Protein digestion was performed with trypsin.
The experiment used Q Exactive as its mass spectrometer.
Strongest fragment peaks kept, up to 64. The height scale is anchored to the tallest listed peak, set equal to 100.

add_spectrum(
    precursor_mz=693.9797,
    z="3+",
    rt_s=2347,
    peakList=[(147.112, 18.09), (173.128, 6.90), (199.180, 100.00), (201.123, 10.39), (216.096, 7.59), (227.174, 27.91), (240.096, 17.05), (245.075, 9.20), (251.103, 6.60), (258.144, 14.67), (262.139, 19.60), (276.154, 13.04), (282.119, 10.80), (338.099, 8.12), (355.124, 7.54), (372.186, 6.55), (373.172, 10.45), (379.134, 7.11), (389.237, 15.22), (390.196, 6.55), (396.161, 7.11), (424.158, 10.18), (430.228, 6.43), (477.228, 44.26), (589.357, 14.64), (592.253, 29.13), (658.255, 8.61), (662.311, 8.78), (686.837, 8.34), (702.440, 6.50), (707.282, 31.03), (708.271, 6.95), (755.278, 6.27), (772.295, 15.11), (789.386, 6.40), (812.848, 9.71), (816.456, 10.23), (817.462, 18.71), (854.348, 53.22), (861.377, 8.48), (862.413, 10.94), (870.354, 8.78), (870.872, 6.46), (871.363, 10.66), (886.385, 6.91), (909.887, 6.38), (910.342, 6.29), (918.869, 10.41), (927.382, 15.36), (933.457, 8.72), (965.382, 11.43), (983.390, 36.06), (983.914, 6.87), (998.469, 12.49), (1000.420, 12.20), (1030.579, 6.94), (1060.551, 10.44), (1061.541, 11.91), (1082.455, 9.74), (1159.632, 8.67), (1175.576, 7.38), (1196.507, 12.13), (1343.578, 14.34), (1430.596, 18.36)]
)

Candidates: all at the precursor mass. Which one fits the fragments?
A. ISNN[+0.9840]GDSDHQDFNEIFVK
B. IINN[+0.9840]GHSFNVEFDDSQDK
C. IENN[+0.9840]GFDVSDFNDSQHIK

Candidate B, IINN[+0.9840]GHSFNVEFDDSQDK. Matched b and y ions per candidate: 3 for A, 19 for B and 2 for C.

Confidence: very likely
Marked peaks: 147.112 -> y1+, 199.180 -> a2+, 216.096 -> internal SQ, 227.174 -> b2+, 262.139 -> y2+, 282.119 -> internal GHS, 372.186 -> y3-H2O+, 373.172 -> y3-NH3+, 390.196 -> y3+, 424.158 -> internal NN[+0.9840]GH, 477.228 -> y4+, 592.253 -> y5+, 707.282 -> y6+, 812.848 -> y14++, 854.348 -> y7+, 870.354 -> y15++, 909.887 -> b16++, 918.869 -> y16-NH3++, 927.382 -> y16++, 965.382 -> y8-H2O+, 983.390 -> y8+, 983.914 -> y17++, 998.469 -> b9+, 1082.455 -> y9+, 1196.507 -> y10+, 1343.578 -> y11+, 1430.596 -> y12+